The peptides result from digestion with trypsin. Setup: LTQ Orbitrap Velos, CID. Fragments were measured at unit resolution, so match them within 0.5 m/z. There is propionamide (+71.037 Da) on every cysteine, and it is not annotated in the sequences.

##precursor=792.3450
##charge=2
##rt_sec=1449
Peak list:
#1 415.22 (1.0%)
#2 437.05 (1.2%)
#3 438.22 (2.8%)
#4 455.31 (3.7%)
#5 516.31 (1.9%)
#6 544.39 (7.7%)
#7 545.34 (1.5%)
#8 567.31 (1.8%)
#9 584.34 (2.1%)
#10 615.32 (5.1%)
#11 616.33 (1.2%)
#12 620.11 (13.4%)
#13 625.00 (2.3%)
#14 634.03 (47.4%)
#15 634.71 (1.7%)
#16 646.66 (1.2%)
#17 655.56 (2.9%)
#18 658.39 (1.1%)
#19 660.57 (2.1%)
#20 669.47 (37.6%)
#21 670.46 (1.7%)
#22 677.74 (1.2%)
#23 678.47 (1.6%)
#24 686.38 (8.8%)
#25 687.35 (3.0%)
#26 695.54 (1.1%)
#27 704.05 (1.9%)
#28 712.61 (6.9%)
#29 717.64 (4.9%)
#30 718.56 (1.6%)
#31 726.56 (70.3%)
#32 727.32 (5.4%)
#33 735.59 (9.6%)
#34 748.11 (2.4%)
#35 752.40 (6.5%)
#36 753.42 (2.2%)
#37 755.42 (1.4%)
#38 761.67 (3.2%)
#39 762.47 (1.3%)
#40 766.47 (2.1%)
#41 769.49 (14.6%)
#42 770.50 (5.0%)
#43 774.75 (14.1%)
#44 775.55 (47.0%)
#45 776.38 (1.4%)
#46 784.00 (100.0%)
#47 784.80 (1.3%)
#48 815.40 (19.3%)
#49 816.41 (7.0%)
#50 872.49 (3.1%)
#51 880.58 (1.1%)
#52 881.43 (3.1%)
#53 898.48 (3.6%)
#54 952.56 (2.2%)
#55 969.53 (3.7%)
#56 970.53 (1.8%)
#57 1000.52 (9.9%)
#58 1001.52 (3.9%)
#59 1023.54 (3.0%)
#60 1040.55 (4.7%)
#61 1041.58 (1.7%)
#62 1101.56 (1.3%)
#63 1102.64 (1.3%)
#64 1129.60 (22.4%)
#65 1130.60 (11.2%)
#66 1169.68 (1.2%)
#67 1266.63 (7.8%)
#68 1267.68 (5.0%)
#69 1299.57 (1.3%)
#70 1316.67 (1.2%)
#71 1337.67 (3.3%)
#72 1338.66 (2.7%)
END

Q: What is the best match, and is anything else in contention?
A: [Gln->pyro-Glu]-QRFEAAEGQEHANN
Probability correct: 99%

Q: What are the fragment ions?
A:
455.31 y4
584.34 y5
769.49 y7
898.48 y8
969.53 y9
1040.55 y10
544.39 b4
615.32 b5
686.38 b6
815.40 b7
872.49 b8
1000.52 b9
1129.60 b10
1266.63 b11
634.03 b11^2+
1337.67 b12
726.56 b13^2+
438.22 y4-NH3
752.40 y7-NH3
881.43 y8-NH3
952.56 y9-NH3
1023.54 y10-NH3
669.47 b12^2+ or b6-NH3
545.34 b4 isotope
616.33 b5 isotope
687.35 b6 isotope
753.42 y7-NH3 isotope
770.50 y7 isotope
816.41 b7 isotope
970.53 y9 isotope
1001.52 b9 isotope
1041.58 y10 isotope
1130.60 b10 isotope
1267.68 b11 isotope
1338.66 b12 isotope